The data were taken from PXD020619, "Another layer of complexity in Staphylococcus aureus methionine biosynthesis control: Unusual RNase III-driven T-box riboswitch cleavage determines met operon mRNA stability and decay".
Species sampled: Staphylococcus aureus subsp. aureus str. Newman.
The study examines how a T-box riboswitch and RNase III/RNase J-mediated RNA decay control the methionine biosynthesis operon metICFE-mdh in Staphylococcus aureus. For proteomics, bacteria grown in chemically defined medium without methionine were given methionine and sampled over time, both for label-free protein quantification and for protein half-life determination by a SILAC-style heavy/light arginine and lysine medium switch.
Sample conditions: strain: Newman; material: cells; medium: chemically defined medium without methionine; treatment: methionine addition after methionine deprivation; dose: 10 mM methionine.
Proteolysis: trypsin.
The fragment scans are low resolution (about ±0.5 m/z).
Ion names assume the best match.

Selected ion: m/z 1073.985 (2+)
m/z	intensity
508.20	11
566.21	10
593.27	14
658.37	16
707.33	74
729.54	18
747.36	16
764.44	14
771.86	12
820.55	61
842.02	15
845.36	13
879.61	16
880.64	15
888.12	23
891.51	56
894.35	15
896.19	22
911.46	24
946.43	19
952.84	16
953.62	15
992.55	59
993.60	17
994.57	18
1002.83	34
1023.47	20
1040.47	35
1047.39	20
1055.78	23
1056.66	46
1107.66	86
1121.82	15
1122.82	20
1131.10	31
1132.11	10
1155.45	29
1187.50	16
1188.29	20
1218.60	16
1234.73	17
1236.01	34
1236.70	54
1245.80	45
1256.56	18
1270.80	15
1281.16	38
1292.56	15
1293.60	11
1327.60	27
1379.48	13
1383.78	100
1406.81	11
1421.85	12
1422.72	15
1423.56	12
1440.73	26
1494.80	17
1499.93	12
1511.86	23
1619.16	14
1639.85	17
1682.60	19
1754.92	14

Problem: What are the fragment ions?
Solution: 593.27 is y4 | 707.33 is y5 +N | 820.55 is y6 +I | 891.51 is y7 +A | 992.55 is y8 +T | 1107.66 is y9 +D | 1236.70 is y10 +E | 1383.78 is y11 +F | 1511.86 is y12 +Q | 1639.85 is y13 +Q | 1754.92 is y14 +D | 508.20 is b4 | 764.44 is b6 +QQ | 911.46 is b7 +F | 1040.47 is b8 +E | 1155.45 is b9 +D | 1256.56 is b10 +T | 1327.60 is b11 +A | 1440.73 is b12 +I | 1494.80 is y12-NH3 | 747.36 is b6-NH3 | 894.35 is b7-NH3 | 1023.47 is b8-NH3 | 1422.72 is b12-H2O | 993.60 is y8 iso1 | 1423.56 is b12-H2O iso1

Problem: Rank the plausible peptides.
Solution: {"FNMDQQFEDTAINQYFK[+8.0142]": 0.99}

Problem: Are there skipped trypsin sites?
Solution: No missed sites.

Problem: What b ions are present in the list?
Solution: b4, b6, b7, b8, b9, b10, b11 and b12.

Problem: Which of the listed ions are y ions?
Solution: y4, y5, y6, y7, y8, y9, y10, y11, y12, y13 and y14.

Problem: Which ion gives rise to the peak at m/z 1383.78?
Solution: Peak at m/z 1383.78, assigned y11: the last 11 residues (FEDTAINQYFK), charge 1+.